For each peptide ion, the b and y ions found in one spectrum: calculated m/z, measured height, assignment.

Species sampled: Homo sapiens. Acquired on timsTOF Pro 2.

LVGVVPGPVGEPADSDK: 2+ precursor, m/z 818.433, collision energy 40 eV
270.181	393	b3+
369.250	431	b4+
464.199	373	y4+
468.318	498	b5+
565.371	467	b6+
632.289	467	y6+
719.445	606	b8+
818.353	435	y8+
1014.474	323	y10+
1071.495	381	y11+
1168.548	999	y12+
1267.616	260	y13+
1489.753	435	b16+

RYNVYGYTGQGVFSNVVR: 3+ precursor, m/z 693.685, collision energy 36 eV
533.283	589	b4+
574.331	558	y5+
696.346	581	b5+
721.399	999	y6+
753.362	248	b13++
753.368	93	b6+
877.489	627	y8+
1005.548	441	y9+
1017.479	511	b8+
1074.500	310	b9+
1259.580	248	b11+

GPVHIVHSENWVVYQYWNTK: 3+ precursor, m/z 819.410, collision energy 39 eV
362.203	692	y3+
420.206	477	y6++
501.738	426	y7++
535.773	999	b10++
548.283	552	y4+
603.361	310	b6+
628.812	504	b11++
678.346	481	b12++
711.346	375	y5+
727.881	617	b13++
839.405	297	y6+
954.973	672	b16++
1002.468	320	y7+
1048.013	191	b17++
1070.538	239	b10+
1101.536	338	y8+
1200.605	143	y9+
1256.617	293	b11+
1355.686	501	b12+
1500.727	303	y11+

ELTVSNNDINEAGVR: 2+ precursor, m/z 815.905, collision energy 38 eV
243.134	478	b2+
344.182	806	b3+
402.246	843	y4+
443.250	752	b4+
531.289	999	y5+
644.325	790	b6+
645.331	698	y6+
758.368	596	b7+
758.416	451	y7+
873.395	483	b8+
873.442	585	y8+
986.479	376	b9+
987.485	263	y9+
1101.528	634	y10+
1188.560	908	y11+
1287.629	365	y12+
1300.602	204	b12+
1388.676	306	y13+

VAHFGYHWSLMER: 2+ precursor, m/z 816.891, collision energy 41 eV
455.240	488	b4+
635.318	394	y5+
675.325	999	b6+
958.456	470	y7+
998.463	511	b8+
1178.541	552	y9+
1325.609	359	y10+

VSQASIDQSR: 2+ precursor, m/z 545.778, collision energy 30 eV
315.166	274	b3+
386.203	217	b4+
390.210	244	y3+
473.235	157	b5+
505.237	415	y4+
586.320	142	b6+
618.321	335	y5+
701.346	210	b7+
705.353	999	y6+
776.390	736	y7+
904.448	326	y8+
991.480	347	y9+

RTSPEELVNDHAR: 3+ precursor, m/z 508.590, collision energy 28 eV
246.156	459	y2+
306.646	188	y5++
345.188	337	b3+
350.667	358	b6++
356.180	656	y6++
383.215	471	y3+
412.722	510	y7++
498.242	999	y4+
571.278	446	b10++
571.283	801	b5+
612.285	726	y5+
700.326	677	b6+
711.353	304	y6+
813.410	808	b7+
824.437	276	y7+
912.479	82	b8+
1082.522	267	y9+
1141.548	252	b10+
1179.575	316	y10+

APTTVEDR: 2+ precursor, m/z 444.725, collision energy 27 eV
290.146	716	y2+
419.188	292	y3+
518.257	531	y4+
619.305	257	y5+
720.352	999	y6+
817.405	617	y7+

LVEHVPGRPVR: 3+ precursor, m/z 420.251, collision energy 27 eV
341.211	999	y6++
371.240	284	y3+
390.746	479	y7++
459.275	529	y8++
479.261	144	b4+
493.283	152	b9++
523.796	777	y9++
573.331	930	y10++
578.330	200	b5+
681.415	367	y6+
780.484	232	y7+

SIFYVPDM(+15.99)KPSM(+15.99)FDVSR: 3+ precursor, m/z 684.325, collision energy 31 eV
348.192	559	b3+
361.219	488	y3+
511.255	562	b4+
610.324	488	b5+
615.286	661	y10++
623.315	319	y5+
721.326	999	y12++
770.350	535	y6+
770.860	374	y13++
852.392	374	y14++
925.926	637	y15++
954.435	350	y8+
1082.530	130	y9+
1441.645	287	y12+

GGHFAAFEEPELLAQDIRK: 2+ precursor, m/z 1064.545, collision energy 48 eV
303.214	645	y2+
399.178	794	b4+
416.298	583	y3+
470.215	999	b5+
531.325	614	y4+
541.252	298	b6+
688.320	707	b7+
730.421	472	y6+
817.363	366	b8+
946.405	559	b9+
956.589	447	y8+
1182.684	267	y10+
1440.769	68	y12+
1658.875	186	y14+